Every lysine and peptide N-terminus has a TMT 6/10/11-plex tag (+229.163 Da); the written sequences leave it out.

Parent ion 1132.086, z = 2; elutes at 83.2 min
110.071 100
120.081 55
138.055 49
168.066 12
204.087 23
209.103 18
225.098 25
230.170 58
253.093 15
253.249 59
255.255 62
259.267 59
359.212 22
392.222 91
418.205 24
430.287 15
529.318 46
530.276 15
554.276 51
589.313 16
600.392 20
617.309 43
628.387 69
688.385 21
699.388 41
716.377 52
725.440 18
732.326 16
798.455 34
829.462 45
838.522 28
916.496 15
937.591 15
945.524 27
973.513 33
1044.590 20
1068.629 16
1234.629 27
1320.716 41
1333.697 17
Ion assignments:
imm. H 110.07
tag ion 230.17
imm. F 120.08
b5 716.38
b6 829.46
b4 617.31
b8 973.51
a8 945.52
b10 1234.63
int GFNV 418.21
b1 359.21
a5 688.39
b11 1333.70
a4 589.31
b3 530.28
b7 916.50
Likeliest peptide: EGNSVLSGFNVEFLAHSLN [0.99]
Modifications: only the fixed ones; Elemental formula: C98[13C]4H156N25[15N]O32; Theoretical neutral mass: 2262.1484 Da; Matched intensity: 40%; Cleavages seen: 9 of 18; Observed mass: 2262.157 Da; Stretches of unproven order: G2-N3, F9-N10, E12-N19

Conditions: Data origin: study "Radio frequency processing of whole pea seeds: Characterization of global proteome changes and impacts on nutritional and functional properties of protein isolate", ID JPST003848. Origin (species): Lathyrus oleraceus subsp. oleraceus. Sample conditions: material: seed protein isolate. Proteolysis: trypsin. Instrument: Q Exactive.